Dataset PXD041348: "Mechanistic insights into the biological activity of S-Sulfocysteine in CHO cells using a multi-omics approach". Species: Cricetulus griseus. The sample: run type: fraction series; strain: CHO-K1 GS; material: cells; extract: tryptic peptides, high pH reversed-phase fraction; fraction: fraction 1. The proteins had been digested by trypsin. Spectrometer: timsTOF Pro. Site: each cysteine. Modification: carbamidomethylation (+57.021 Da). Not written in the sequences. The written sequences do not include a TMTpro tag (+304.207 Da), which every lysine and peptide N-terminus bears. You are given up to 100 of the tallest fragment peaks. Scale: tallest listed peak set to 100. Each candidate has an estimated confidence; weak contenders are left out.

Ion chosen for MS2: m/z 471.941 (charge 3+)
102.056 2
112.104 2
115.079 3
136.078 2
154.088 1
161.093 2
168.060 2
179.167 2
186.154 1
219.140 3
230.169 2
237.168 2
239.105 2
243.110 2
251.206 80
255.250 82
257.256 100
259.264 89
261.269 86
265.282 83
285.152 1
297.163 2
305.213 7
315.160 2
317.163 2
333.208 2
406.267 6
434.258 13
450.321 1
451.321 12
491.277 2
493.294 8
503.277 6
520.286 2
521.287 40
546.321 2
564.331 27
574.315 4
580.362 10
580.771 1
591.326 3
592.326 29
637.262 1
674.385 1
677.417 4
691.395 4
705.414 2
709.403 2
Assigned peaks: [(521.29, "b2"), (592.33, "b3"), (564.33, "a3"), (434.26, "b1"), (451.32, "y1"), (580.36, "y2"), (493.29, "a2"), (305.21, "cleaved tag"), (503.28, "b2-H2O"), (406.27, "a1"), (677.42, "a4"), (574.32, "b3-H2O"), (691.40, "y3-H2O"), (709.40, "y3"), (705.41, "b4"), (102.06, "immonium E")]
Putative IDs:
1) ESAIEEK: 99%
Chemical formula: C49[13C]14H106N10[15N]4O21 | Calculated mass: 1412.8008 Da | Intensity explained: 24% | Bonds covered: 6 of 6 | Protein match: Dynactin subunit 2 (Dctn2, A0A9J7F1K3) | Protein positions: 128-134